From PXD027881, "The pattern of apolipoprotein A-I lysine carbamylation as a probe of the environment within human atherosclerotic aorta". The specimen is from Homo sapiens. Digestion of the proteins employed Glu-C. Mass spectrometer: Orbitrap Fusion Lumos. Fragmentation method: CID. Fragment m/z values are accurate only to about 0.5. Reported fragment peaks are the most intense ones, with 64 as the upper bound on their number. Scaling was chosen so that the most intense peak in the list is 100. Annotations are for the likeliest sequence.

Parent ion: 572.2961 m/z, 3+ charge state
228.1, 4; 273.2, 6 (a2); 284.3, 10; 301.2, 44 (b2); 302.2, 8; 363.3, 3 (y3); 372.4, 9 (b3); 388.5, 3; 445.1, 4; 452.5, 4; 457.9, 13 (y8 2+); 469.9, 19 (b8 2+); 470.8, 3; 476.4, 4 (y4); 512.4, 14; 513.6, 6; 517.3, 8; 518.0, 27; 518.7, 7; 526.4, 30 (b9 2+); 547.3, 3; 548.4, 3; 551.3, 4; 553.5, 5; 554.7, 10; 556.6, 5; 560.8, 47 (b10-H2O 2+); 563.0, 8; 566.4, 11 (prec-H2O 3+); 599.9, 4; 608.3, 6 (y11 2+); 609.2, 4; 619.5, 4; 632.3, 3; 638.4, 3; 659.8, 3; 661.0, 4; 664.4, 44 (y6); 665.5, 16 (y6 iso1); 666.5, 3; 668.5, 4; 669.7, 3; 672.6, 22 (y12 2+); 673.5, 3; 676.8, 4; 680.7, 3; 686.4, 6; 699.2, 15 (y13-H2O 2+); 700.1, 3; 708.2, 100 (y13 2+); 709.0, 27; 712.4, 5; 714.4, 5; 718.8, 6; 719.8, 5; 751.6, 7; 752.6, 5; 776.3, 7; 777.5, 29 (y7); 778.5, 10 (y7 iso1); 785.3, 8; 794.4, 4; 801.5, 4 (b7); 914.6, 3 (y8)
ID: YHAKATEHLSTLSEK, probability 0.99
Chemical formula: C75H119N21O25; Theoretical neutral mass: 1713.8686 Da; Error: -1.2 ppm; Matched intensity: 62%; Backbone bonds with an ion: 8 of 14; Neutral mass: 1713.866 Da; Specificity: one end was not made by the enzyme